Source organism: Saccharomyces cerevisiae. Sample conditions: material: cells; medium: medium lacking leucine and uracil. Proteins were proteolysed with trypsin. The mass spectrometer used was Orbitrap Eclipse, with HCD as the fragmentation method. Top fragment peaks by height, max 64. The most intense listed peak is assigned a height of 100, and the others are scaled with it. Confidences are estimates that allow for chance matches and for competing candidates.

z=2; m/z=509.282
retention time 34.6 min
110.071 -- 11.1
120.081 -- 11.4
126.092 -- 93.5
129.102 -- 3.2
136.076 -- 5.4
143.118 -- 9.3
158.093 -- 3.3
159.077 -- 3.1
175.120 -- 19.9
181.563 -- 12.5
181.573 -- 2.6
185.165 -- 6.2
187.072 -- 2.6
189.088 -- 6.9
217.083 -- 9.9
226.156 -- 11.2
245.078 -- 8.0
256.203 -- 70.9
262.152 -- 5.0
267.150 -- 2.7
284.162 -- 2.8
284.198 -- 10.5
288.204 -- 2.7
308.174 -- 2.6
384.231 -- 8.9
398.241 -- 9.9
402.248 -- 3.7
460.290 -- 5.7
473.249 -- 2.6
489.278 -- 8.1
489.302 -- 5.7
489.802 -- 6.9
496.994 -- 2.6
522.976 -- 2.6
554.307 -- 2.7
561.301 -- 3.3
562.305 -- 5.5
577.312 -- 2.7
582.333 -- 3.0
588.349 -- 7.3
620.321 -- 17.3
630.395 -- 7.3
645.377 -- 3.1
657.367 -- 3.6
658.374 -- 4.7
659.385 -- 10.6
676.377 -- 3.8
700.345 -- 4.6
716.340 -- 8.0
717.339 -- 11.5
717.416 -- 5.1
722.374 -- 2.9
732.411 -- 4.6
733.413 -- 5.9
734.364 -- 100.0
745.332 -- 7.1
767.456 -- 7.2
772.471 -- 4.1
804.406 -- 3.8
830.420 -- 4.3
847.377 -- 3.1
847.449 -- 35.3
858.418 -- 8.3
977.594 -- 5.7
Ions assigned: y6+ at 734.364 | K(ac)-NH3 immonium at 126.092 | a2+ at 256.203 | y7+ at 847.449 | y1+ at 175.120 | y5+ at 620.321 | y6-NH3+ at 717.339 | b2+ at 284.198 | b3+ at 398.241 | a1+ at 143.118 | y4+ at 489.278 | y7-NH3+ at 830.420 | y3+ at 402.248 | y1-NH3+ at 158.093 | y2+ at 288.204
Shortlist:
- K(+42.01)LNMSNIR [very strong, 99%]
Modifications: acetylation on K1
Theoretical neutral mass: 1016.5437 Da
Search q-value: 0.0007
Taxon: Saccharomyces cerevisiae
Measured neutral mass: 1016.549 Da
Stretches of unproven order: none